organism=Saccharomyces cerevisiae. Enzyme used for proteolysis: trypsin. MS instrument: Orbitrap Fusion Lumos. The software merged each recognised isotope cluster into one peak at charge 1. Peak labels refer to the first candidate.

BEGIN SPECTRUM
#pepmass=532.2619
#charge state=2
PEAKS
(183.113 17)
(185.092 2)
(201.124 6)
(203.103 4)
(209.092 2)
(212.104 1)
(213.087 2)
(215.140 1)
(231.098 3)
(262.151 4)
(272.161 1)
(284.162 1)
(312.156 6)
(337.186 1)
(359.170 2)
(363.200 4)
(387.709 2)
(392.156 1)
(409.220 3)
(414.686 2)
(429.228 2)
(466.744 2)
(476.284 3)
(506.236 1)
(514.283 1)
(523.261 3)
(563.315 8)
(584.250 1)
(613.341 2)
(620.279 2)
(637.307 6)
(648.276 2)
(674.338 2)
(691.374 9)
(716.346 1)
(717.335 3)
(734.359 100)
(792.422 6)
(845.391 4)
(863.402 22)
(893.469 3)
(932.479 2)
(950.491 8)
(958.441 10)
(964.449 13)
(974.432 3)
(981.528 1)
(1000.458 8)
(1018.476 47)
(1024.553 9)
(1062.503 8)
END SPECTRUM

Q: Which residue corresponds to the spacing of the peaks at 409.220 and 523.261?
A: The separation is 114.041, consistent with asparagine (N) at residue mass 114.043.

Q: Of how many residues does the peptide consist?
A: The peptide is 9 residues long.

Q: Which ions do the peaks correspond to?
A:
- 262.151: y(2)+ +SR
- 409.220: y(3)+ +F
- 523.261: y(4)+ +N
- 637.307: y(5)+ +N
- 734.359: y(6)+ +P
- 863.402: y(7)+ +E
- 964.449: y(8)+ +T
- 201.124: b(2)+ +VT
- 506.236: y(4)-NH3+
- 620.279: y(5)-NH3+
- 716.346: y(6)-H2O+
- 717.335: y(6)-NH3+
- 359.170: y(6)-NH3++
- 845.391: y(7)-H2O+
- 183.113: b(2)-H2O+
- 312.156: b(3)-H2O+
- 203.103: int TE-CO
- 212.104: int PN
- 213.087: int TE-H2O
- 231.098: int TE

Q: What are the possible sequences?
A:
1. VTEPNNFSR (prob. 99%)